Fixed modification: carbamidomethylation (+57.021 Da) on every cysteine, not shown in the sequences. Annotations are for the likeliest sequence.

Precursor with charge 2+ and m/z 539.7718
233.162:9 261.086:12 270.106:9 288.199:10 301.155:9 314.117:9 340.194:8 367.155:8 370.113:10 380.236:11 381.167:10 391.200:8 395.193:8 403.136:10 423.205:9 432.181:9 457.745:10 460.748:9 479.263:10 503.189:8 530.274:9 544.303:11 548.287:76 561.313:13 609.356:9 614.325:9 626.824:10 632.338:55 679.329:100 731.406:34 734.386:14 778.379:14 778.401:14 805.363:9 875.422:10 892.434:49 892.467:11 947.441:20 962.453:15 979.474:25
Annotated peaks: {"y2": 288.199, "y4": 548.287, "y5": 679.329, "y6": 778.401, "y7": 892.434, "y8": 979.474, "b3": 301.155, "y4-H2O": 530.274, "y7-NH3": 875.422, "y8-NH3": 962.453}
Best hit: VSNVMEMIR - secure
Mods: none; Theoretical neutral mass: 1077.5311 Da; Mass error: -1.9 ppm; Share of listed intensity explained: 46%; Bond coverage: 6 of 8; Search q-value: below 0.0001; Source protein: Pre-mRNA-processing factor 39 (prp39, O74970); Protein positions: 490-498; Observed mass: 1077.529 Da; Residues the ladder does not order: E6-M7, I8-R9

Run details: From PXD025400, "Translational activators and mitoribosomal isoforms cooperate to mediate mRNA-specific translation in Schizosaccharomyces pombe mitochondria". Origin (species): Schizosaccharomyces pombe 927. The sample: material: mitochondria; extract: anti-cMyc immunoprecipitate. Cleavage enzyme: trypsin. Recorded on timsTOF Pro.